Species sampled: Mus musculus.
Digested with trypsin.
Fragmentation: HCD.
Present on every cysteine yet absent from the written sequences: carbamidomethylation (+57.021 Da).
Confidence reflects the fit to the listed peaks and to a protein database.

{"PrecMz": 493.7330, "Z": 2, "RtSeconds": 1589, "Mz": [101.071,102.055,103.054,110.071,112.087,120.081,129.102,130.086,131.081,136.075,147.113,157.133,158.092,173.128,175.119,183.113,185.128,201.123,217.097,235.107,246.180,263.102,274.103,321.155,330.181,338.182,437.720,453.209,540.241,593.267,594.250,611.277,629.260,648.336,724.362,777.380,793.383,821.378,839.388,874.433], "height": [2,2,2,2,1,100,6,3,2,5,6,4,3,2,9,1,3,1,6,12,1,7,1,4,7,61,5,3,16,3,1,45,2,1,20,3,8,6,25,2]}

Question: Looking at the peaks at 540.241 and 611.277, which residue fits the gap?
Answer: With a residue mass of 71.037, alanine (A) matches the gap of 71.036.

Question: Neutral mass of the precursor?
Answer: Subtract 1.00728 from the m/z and multiply the result by 2: 985.451 Da.

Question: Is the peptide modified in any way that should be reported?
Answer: Yes, as follows: formylation on S2.

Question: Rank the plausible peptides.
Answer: FS[Formyl]IASDYR
Match probability: 85%
Also possible: none close

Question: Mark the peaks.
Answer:
| m/z | ion |
|---|---|
| 120.081 | immonium F |
| 338.182 | y2 |
| 611.277 | y5 |
| 839.388 | y7 |
| 724.362 | y6 |
| 540.241 | y4 |
| 235.107 | a2 |
| 175.119 | y1 |
| 263.102 | b2 |
| 821.378 | y7-H2O |
| 136.075 | immonium Y |
| 321.155 | y2-NH3 |
| 157.133 | internal IA-CO |
| 185.128 | internal IA |
| 593.267 | y5-H2O |
| 453.209 | y3 |
| 158.092 | y1-NH3 |
| 594.250 | y5-NH3 |
| 112.087 | immonium R-NH3 |
| 274.103 | internal ASD |

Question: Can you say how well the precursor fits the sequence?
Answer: theoretical_mz=493.7325; error=+0.9 ppm.

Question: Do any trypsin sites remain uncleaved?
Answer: None.